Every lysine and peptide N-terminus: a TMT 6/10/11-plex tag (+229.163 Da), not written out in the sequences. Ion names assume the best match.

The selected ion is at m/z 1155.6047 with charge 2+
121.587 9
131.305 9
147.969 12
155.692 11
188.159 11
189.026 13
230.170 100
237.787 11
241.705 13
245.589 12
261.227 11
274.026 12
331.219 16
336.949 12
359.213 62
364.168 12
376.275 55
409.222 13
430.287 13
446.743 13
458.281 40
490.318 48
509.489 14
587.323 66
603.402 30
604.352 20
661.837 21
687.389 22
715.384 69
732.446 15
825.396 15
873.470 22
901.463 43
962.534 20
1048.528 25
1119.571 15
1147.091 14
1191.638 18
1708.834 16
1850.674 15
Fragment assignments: intact tag at 230.17; a1 at 331.22; b1 at 359.21; y1 at 376.28; a2 at 430.29; b2 at 458.28; y2 at 490.32; b3 at 587.32; y3 at 603.40; a4 at 687.39; b4 at 715.38; y4 at 732.45; a5 at 873.47; b5 at 901.46; y6 at 962.53; b6 at 1048.53; b7 at 1119.57; precursor-NH3²⁺ at 1147.09; y8 at 1191.64
Best match: EVEQWFATQTEELNK
Assignment confidence: high
PTMs: only the fixed ones
Precursor mass error: +0.1 ppm
Observed mass: 2309.195 Da
Residues whose order the peaks leave open: T8-Q9, T10-E11

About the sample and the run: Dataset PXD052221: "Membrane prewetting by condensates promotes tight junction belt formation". The sample was taken from Canis lupus familiaris. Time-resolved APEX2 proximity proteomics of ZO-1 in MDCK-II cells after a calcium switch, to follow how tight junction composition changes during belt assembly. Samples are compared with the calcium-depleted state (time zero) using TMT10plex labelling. Sample details: strain: MDCK-II. The digestion used trypsin. These spectra were measured on Orbitrap Fusion Lumos.